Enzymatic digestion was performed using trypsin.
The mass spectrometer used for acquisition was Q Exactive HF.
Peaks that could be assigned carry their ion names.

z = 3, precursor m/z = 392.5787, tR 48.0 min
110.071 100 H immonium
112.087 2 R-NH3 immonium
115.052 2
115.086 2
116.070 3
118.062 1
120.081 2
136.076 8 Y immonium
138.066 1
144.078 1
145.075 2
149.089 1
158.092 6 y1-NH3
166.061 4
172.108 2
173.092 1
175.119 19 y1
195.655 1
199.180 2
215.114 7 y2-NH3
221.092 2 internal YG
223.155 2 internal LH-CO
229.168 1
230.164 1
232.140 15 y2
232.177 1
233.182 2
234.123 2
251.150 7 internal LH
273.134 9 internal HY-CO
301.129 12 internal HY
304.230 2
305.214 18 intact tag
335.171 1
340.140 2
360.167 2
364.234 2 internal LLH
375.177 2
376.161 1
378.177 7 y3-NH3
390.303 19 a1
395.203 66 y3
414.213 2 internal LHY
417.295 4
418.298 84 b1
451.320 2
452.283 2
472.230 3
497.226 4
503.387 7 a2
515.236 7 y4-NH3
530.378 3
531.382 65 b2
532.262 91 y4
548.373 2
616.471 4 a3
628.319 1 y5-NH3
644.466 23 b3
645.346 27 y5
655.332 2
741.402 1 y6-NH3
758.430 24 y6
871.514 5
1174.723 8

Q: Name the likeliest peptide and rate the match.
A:
  (+304.21)-LLLHYGR - confident